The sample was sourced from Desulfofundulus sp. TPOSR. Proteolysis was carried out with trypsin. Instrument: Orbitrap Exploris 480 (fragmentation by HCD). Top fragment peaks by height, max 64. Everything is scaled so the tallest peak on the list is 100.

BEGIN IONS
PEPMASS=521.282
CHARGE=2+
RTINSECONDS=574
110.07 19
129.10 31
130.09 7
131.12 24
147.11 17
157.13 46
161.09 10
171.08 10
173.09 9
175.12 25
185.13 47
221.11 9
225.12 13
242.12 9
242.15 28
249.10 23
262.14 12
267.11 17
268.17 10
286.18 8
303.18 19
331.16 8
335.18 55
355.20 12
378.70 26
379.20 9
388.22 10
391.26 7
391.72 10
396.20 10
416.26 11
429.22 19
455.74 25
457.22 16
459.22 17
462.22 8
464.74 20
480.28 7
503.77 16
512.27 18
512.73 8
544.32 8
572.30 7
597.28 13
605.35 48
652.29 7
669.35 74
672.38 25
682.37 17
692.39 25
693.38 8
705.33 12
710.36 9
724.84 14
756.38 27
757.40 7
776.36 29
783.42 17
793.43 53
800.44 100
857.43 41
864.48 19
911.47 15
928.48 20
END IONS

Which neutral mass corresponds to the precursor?
From (m/z − 1.00728) × 2 we get 1040.549 Da.

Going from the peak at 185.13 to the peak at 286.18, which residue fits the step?
Between the peaks lies a gap of 101.05, matching threonine (T), for which the residue mass is 101.05.

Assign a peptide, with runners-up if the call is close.
IATSPIHM(+15.99)R
Estimated probability: 99%
Could also be: none found

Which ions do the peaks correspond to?
ion	m/z
y1 +R	175.12
y3 +HM(+15.99)	459.22
y4 +I	572.30
y5 +P	669.35
y5^2+	335.18
y6 +S	756.38
y6^2+	378.70
y7 +T	857.43
y7^2+	429.22
y8 +A	928.48
y8^2+	464.74
b2 +IA	185.13
b3 +T	286.18
y5-CH4SO	605.35
y5-CH4SO^2+	303.18
y6-CH4SO	692.39
y7-CH4SO	793.43
b3-H2O	268.17
b4-H2O	355.20
a2	157.13
precursor-H2O^2+	512.27
imm H	110.07

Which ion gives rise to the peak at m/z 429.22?
The identity of the m/z 429.22 peak is y7^2+: the last 7 residues (TSPIHMR), charge 2+.

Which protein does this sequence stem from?
2-isopropylmalate synthase (leuA, A0A1M6E579, Desulfofundulus thermosubterraneus), residues 100 to 108.

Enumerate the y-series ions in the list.
y1, y3, y4, y5, y6, y7 and y8.

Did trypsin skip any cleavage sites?
There are none.